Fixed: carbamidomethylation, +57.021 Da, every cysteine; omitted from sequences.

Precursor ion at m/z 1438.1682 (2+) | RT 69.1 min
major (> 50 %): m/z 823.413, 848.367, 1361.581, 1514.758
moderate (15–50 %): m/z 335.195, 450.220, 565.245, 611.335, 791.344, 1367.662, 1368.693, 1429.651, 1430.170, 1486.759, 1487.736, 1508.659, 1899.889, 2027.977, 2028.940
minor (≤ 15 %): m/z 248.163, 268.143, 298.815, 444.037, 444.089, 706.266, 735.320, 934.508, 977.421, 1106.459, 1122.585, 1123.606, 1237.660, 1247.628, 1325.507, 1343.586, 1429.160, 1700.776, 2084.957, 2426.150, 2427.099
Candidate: (-17.03)-QRFPVPDSVLNMFPGTEEGPEDDSTK, probability 99%
Elemental formula: C125H187N31O45S | Monoisotopic mass: 2874.3018 Da | Precursor error: +7.0 ppm | Backbone bonds with an ion: 14 of 25 | Protein: U6 snRNA phosphodiesterase 1 (USB1, Q9BQ65) | Position in protein: 41-66 | Precursor neutral mass: 2874.322 Da
Ions assigned:
248.163: y_2
268.143: b_2
335.195: y_3
450.220: y_4
565.245: y_5
611.335: b_5
791.344: y_7
823.413: b_7
848.367: y_8
977.421: y_9
1106.459: y_10
1122.585: b_10
1343.586: y_13-H2O
1361.581: y_13
1367.662: b_12
1429.160: parent-H2O^2
1429.651: parent-NH3^2
1486.759: a_13
1508.659: y_14
1514.758: b_13
2027.977: b_18
2084.957: b_19
2426.150: b_22

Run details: organism=Homo sapiens. The digest was prepared with trypsin. Fragmented using HCD.